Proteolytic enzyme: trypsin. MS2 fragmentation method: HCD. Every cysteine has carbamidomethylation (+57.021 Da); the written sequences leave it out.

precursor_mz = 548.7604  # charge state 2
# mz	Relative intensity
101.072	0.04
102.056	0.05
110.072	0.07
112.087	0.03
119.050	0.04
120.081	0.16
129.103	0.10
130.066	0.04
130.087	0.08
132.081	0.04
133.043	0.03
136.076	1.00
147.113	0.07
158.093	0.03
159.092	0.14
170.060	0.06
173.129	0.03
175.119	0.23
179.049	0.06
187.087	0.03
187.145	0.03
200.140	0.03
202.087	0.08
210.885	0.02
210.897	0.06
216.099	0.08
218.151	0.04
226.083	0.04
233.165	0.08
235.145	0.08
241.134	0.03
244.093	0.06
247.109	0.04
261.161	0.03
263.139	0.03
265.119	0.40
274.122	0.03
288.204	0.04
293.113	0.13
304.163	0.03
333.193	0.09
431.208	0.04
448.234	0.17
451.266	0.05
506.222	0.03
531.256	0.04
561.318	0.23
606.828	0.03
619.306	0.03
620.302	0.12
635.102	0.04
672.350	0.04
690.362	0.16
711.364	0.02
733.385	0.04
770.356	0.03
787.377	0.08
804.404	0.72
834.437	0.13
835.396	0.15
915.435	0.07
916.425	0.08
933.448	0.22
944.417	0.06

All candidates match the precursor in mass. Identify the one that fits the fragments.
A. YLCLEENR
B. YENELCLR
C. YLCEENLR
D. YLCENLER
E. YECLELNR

Option B, YENELCLR. The number of matched b and y ions is 2 for A, 8 for B, 3 for C, 3 for D and 4 for E.

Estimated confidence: confident, 99%
What each peak is: 102.056 [E immonium]; 112.087 [R-NH3 immonium]; 133.043 [C(cam) immonium]; 136.076 [Y immonium]; 158.093 [y1-NH3]; 175.119 [y1]; 216.099 [internal EN-CO]; 226.083 [internal EN-H2O]; 244.093 [internal EN]; 265.119 [a2]; 274.122 [internal LC]; 288.204 [y2]; 293.113 [b2]; 431.208 [y3-NH3]; 448.234 [y3]; 561.318 [y4]; 672.350 [y5-H2O]; 690.362 [y5]; 787.377 [y6-NH3]; 804.404 [y6]; 915.435 [y7-H2O]; 916.425 [y7-NH3]; 933.448 [y7]